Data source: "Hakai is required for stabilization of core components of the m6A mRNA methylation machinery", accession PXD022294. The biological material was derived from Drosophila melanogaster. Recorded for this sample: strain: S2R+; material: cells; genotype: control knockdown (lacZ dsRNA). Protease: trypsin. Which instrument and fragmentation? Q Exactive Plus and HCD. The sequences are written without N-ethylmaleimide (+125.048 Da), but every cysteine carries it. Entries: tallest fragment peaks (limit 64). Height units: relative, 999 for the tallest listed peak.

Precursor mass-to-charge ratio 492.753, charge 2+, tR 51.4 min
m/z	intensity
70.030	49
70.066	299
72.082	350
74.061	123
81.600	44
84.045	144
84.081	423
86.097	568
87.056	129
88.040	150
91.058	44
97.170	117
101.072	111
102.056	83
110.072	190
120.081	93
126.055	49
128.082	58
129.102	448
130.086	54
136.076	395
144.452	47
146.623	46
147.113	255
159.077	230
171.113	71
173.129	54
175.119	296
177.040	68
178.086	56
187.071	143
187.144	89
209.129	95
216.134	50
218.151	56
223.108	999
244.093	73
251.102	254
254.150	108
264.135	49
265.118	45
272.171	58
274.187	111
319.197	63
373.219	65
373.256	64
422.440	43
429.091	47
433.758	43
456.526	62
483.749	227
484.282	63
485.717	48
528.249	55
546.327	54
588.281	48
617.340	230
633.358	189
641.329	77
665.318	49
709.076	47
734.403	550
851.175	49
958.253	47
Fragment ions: {"y1": 147.11, "y2": 218.15, "y3": 319.20, "y5": 546.33, "y6": 633.36, "y7": 734.40, "b2": 251.10, "y1-H2O": 129.10, "y1-NH3": 130.09, "a2": 223.11, "precursor-H2O^2": 483.75, "Imm-T": 74.06, "Imm-K-NH3": 84.08, "Imm-L/I": 86.10, "Imm-N": 87.06, "Imm-Y": 136.08}
Match: SYTSNLTAK
P(correct): 99%
Elemental formula: C42H69N11O16 | Monoisotopic mass: 983.4924 Da | Explained intensity: 52% | Bond coverage: 6 of 8 | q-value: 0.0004 | From protein: Serine/threonine-protein kinase ATM (tefu, Q5EAK6) | Residues: 911-919 | Protein's organism: Drosophila melanogaster | Neutral mass: 983.491 Da